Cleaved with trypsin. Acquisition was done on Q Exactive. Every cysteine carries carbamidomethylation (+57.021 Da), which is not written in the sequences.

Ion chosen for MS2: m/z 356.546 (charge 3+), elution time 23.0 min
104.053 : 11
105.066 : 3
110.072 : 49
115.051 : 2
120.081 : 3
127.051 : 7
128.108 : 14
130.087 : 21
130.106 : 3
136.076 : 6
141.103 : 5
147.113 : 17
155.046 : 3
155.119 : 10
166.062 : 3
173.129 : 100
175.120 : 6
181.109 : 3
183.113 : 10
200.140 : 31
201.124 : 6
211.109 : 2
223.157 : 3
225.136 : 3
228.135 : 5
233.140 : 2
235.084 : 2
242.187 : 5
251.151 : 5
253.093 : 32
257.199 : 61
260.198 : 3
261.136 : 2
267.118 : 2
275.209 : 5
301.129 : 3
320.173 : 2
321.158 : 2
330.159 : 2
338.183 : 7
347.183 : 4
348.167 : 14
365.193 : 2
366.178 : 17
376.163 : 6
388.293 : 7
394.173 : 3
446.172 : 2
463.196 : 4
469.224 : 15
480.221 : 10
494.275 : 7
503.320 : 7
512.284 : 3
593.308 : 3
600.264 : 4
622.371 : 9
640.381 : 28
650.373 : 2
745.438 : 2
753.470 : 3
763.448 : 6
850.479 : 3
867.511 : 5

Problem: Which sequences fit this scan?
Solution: SINIHDLKK (prob. 99%)

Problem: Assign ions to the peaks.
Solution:
| m/z | ion |
|---|---|
| 173.129 | a(2) |
| 257.199 | y(2)-18 |
| 110.072 | Imm-H |
| 253.093 | internal-HD |
| 200.140 | internal-IN-28 |
| 640.381 | y(5) |
| 130.087 | y(1)-17 |
| 147.113 | y(1) |
| 366.178 | internal-IHD |
| 480.221 | internal-NIHD |
| 183.113 | b(2)-18 |
| 622.371 | y(5)-18 |
| 503.320 | y(4) |
| 494.275 | internal-HDLK |
| 388.293 | y(3) |
| 201.124 | b(2) |
| 867.511 | y(7) |
| 275.209 | y(2) |
| 251.151 | internal-IH |
| 242.187 | internal-LK |
| 228.135 | internal-IN |
| 753.470 | y(6) |
| 850.479 | y(7)-17 |
| 223.157 | internal-IH-28 |
| 365.193 | internal-NIH |